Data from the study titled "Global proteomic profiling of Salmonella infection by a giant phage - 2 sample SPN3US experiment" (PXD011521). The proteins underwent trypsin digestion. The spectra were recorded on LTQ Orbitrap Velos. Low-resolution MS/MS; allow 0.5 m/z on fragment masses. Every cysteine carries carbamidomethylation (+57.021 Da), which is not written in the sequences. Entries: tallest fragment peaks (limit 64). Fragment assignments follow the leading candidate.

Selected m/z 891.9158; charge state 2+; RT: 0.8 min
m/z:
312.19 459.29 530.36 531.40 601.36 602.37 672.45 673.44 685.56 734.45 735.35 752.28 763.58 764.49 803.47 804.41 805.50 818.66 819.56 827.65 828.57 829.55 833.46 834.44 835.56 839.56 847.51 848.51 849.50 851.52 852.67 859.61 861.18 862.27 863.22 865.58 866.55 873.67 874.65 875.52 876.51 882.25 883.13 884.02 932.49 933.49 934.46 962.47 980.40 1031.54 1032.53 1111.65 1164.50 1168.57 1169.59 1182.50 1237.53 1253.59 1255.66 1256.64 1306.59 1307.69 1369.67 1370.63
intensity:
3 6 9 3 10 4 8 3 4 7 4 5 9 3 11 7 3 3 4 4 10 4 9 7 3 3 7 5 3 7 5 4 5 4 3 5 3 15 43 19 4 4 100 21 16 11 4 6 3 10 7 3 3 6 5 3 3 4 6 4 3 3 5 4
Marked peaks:
312.19 y2 +HR
459.29 y3 +F
530.36 y4 +A
601.36 y5 +A
672.45 y6 +A
803.47 y7 +M
932.49 y8 +E
1031.54 y9 +V
1168.57 y10 +H
1255.66 y11 +S
1369.67 y12 +N
763.58 y14++ +GV
752.28 b7
851.52 b8 +V
980.40 b9 +E
1111.65 b10 +M
1182.50 b11 +A
1253.59 b12 +A
734.45 b7-H2O
833.46 b8-H2O
962.47 b9-H2O
1164.50 b11-H2O
1306.59 b13-H2O
883.13 prec-H2O++
531.40 y4 isotope
602.37 y5 isotope
673.44 y6 isotope
804.41 y7 isotope
933.49 y8 isotope
1032.53 y9 isotope
1169.59 y10 isotope
1256.64 y11 isotope
1370.63 y12 isotope
Match: EQGVNSHVEMAAAFHR (almost certain)
Modified residues: none; Chemical formula: C75H115N25O24S; Monoisotopic mass: 1781.8268 Da; Mass error: -5.4 ppm; Intensity explained: 58%; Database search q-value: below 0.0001; Precursor neutral mass: 1781.817 Da